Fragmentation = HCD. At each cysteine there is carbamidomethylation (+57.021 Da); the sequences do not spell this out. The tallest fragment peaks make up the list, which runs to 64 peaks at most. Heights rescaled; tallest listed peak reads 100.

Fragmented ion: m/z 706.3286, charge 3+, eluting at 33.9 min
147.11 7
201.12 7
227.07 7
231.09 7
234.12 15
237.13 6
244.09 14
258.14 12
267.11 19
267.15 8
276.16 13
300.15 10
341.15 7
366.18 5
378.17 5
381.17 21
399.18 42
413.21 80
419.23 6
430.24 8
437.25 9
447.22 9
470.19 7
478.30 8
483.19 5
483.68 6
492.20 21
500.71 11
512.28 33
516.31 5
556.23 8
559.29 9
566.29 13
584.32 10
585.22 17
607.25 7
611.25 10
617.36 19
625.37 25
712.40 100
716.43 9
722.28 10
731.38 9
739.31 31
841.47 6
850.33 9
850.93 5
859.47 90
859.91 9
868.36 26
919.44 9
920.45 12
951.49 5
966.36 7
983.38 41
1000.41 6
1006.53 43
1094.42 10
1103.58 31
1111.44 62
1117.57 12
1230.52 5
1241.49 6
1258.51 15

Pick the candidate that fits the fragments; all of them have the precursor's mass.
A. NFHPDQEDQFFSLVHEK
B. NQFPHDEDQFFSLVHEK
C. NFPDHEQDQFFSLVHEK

A - NFHPDQEDQFFSLVHEK. Matched ions (b and y): 19 for A, 16 for B and 16 for C.

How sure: very strong, 99%
Peak annotations: y1 at 147.11, y2 at 276.16, y3 at 413.21, y4 at 512.28, y5 at 625.37, y6 at 712.40, y7 at 859.47, y7++ at 430.24, y8 at 1006.53, y14++ at 859.91, b3 at 399.18, b5 at 611.25, b6 at 739.31, b7 at 868.36, b8 at 983.38, b8++ at 492.20, b9 at 1111.44, b9++ at 556.23, b10 at 1258.51, y2-H2O at 258.14, y9-NH3 at 1117.57, y9-NH3++ at 559.29, b3-H2O at 381.17, b8-NH3 at 966.36, b8-H2O++ at 483.19, b8-NH3++ at 483.68, b9-NH3 at 1094.42, b10-NH3 at 1241.49, a2 at 234.12, a10 at 1230.52, int(SL) at 201.12, int(VH) at 237.13, int(DQ) at 244.09, int(HE) at 267.11, int(PDQ) at 341.15, int(VHE) at 366.18, int(SLVH) at 437.25, int(PDQE) at 470.19, int(PDQED) at 585.22